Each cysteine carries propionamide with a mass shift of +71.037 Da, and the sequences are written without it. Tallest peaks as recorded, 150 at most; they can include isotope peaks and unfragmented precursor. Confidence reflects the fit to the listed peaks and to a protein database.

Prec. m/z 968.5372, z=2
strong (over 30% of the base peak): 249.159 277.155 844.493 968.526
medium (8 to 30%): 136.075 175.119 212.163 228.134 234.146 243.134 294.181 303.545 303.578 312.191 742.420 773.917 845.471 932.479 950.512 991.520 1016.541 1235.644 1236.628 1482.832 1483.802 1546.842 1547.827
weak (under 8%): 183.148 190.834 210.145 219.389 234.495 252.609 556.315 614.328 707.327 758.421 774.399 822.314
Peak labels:
mz,ion
234.146,y2+ +SK
844.493,y7+
991.520,y8+ +M[Oxidation]
1235.644,y10+ +ML
1546.842,y13+ +PTI
773.917,y13++
277.155,b2+ +YI
1482.832,y13-CH4SO+
249.159,a2+
294.181,IPT-H2O internal
312.191,IPT internal
556.315,PTIML internal
136.075,imm(Y)
Likeliest peptide: YIIPTIMLM[Oxidation]PLTWLSK
Conf.: fairly high, 85%
Other contenders: none in contention
Mass error: -0.8 ppm
Intensity explained: 44%
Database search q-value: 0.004
Order taken from the database: Y1-I2, P4-I6, M7-L8, P10-L14, S15-K16

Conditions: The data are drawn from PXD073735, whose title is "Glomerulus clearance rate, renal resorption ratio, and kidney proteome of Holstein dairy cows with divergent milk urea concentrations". The biological material was derived from Bos taurus. Experimental condition: strain: German Holstein; material: kidney cortex and medulla; medium: total mixed ration, 15% crude protein. Proteolysis was carried out with trypsin. Instrument | Q Exactive HF.